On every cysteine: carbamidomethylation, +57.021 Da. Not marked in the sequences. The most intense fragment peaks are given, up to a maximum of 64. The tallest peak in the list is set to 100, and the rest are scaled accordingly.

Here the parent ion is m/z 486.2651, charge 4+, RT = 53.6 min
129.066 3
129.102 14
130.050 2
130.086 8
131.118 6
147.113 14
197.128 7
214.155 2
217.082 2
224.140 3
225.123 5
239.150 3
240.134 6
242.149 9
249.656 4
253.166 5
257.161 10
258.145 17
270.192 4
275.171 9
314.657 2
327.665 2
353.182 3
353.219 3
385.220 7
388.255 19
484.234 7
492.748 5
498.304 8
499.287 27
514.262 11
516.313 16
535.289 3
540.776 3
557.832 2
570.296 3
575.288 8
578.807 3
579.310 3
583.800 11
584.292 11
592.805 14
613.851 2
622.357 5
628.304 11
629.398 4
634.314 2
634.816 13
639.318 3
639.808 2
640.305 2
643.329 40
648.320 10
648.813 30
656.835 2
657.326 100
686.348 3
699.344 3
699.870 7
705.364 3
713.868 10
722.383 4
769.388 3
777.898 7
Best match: LRDENAERLSEIQLQK
Certainty: secure, 99%
Close rivals: none
Modifications: none
Molecular formula: C81H140N26O29
Monoisotopic mass: 1941.0280 Da
Error: +1.7 ppm
Intensity explained: 74%
Neutral mass: 1941.031 Da
Matched peaks:
- 147.113: y1
- 275.171: y2
- 388.255: y3
- 516.313: y4
- 629.398: y5
- 557.832: y9^2
- 622.357: y10^2
- 270.192: b2
- 385.220: b3
- 514.262: b4
- 628.304: b5
- 314.657: b5^2
- 699.344: b6
- 492.748: b8^2
- 592.805: b10^2
- 657.326: b11^2
- 713.868: b12^2
- 777.898: b13^2
- 129.102: y1-H2O
- 130.086: y1-NH3
- 257.161: y2-H2O
- 258.145: y2-NH3
- 498.304: y4-H2O
- 499.287: y4-NH3
- 253.166: b2-NH3
- 484.234: b8-NH3^2
- 540.776: b9-NH3^2
- 583.800: b10-H2O^2
- 584.292: b10-NH3^2
- 648.320: b11-H2O^2
- 648.813: b11-NH3^2
- 769.388: b13-NH3^2
- 214.155: int. IQ-CO
- 217.082: int. SE
- 242.149: int. IQ

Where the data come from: The digest was prepared with trypsin. Fragment spectra were generated by HCD and measured on Orbitrap Exploris 480.